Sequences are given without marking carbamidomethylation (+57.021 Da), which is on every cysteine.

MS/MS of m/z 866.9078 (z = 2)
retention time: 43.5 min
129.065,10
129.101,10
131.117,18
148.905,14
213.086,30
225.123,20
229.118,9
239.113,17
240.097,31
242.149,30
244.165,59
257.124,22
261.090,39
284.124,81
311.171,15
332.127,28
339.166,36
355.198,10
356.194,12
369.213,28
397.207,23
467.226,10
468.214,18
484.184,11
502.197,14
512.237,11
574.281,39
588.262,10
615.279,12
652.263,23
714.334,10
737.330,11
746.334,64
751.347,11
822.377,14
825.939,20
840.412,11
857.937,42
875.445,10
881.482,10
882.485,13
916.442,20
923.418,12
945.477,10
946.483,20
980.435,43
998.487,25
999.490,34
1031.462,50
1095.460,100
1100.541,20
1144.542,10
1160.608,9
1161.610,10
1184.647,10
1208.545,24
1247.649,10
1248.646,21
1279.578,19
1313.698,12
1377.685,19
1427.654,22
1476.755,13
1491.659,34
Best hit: LQPDAIN[+0.9840]GTAVNM[+15.9949]EDK 0.99
Elemental formula: C71H117N19O29S
Monoisotopic mass: 1731.7985 Da
Matched intensity: 43%
Bonds covered: 7 of 15
Protein match: Carotene epsilon-monooxygenase, chloroplastic (KIW84_062084, A0A9D5A5C6)
Species: Pisum sativum
Annotation:
652.263: y5
923.418: y8
980.435: y9
1095.460: y10
1208.545: y11
1279.578: y12
1491.659: y14
746.334: y14^2+
242.149: b2
129.101: y1-H2O
588.262: y5-CH4SO
916.442: y9-CH4SO
1031.462: y10-CH4SO
1144.542: y11-CH4SO
1427.654: y14-CH4SO
714.334: y14-CH4SO^2+
737.330: y14-H2O^2+
225.123: b2-NH3
284.124: int(PDA)
397.207: int(PDAI)
512.237: int(PDAIN[+0.9840])

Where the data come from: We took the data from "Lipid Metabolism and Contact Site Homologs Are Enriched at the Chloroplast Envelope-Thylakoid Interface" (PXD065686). In terms of species, the sample is from Lathyrus oleraceus. Sample details: material: chloroplast membrane fraction; extract: sucrose gradient membrane fraction, in-gel tryptic digest. Proteolysis was carried out with trypsin. Run on Orbitrap Eclipse.